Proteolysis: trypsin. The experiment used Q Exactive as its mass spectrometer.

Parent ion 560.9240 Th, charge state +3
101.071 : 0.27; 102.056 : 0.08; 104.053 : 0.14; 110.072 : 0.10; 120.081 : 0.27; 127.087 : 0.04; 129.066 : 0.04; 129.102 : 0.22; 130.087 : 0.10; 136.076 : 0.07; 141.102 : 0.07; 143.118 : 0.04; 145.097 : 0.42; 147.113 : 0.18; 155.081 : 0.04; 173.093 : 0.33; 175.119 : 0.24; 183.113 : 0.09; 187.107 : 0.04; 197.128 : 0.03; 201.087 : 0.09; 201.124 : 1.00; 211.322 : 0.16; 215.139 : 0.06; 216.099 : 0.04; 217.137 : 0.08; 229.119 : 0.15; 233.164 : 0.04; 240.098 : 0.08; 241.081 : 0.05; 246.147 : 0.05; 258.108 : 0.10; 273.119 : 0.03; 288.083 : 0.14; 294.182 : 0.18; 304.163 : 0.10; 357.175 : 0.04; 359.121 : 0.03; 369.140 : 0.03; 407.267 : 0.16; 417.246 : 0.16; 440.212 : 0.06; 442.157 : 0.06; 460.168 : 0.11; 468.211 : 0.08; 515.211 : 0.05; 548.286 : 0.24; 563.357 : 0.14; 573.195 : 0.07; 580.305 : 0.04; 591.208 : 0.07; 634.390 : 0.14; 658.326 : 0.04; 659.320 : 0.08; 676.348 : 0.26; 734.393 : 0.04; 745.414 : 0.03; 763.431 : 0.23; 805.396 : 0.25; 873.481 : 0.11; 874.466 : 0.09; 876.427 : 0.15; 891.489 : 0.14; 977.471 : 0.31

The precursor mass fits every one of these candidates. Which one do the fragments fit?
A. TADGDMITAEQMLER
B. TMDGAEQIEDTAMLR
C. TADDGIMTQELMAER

The answer is A. Ion types: b and y; matched: 11 for A, 1 for B and 6 for C.

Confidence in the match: 0.99
Assigned peaks: immonium Q = 101.071, immonium E = 102.056, immonium M = 104.053, a2 = 145.097, b2-H2O = 155.081, b2 = 173.093, y1 = 175.119, internal DGD = 288.083, y2 = 304.163, internal ADGD = 359.121, y3 = 417.246, b5-H2O = 442.157, b5 = 460.168, y4 = 548.286, b6-H2O = 573.195, b6 = 591.208, y5-H2O = 658.326, y5-NH3 = 659.320, y5 = 676.348, y6 = 805.396, y7 = 876.427, y8 = 977.471